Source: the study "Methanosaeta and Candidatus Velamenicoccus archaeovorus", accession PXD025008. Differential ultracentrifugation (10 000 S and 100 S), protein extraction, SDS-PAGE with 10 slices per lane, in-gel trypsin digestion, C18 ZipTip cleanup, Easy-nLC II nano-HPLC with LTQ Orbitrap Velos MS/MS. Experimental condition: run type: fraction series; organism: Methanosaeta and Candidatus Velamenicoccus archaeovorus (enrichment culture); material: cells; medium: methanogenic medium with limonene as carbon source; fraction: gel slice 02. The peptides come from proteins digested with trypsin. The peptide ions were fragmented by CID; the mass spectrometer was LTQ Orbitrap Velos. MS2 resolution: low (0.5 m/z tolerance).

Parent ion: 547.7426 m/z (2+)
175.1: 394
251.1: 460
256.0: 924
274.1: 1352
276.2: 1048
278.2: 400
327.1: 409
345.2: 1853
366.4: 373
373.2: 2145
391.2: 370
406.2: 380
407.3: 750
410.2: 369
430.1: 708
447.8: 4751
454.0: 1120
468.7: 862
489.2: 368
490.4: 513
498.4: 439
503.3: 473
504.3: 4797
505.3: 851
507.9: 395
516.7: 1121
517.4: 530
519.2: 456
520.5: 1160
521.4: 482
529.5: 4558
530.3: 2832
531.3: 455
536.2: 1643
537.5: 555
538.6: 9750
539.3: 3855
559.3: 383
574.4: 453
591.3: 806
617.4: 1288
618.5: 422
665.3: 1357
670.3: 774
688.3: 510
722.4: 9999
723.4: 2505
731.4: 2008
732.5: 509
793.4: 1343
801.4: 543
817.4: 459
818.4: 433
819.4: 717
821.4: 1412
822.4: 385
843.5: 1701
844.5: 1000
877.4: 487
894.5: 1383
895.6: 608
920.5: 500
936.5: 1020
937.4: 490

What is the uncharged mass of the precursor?
1093.471 Da, i.e. (m/z − 1.00728) × 2.

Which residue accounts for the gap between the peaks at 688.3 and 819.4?
The distance between the peaks is 131.1, which fits the residue mass of methionine (M), 131.0.

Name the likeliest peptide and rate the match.
  GTDVGEEMTR | near certain, 99%

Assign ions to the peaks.
y1 175.1, y2 276.2, y3 407.3, y4 536.2, y5 665.3, y6 722.4, y7 821.4, y8 936.5, y8(2+) 468.7, b3 274.1, b4 373.2, b5 430.1, b6 559.3, b7 688.3, b8 819.4, b9 920.5, b3-H2O 256.0, b7-H2O 670.3, b8-H2O 801.4, a4 345.2, prec-H2O(2+) 538.6, y6 iso1 723.4, y7 iso1 822.4, y8 iso1 937.4

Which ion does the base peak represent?
m/z 722.4 = y6; the last 6 residues (GEEMTR), charge 1+.

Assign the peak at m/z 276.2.
Assignment for m/z 276.2: y2, i.e. the last 2 residues (TR), charge 1+.

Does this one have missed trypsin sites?
There are none.

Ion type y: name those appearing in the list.
y1, y2, y3, y4, y5, y6, y7 and y8.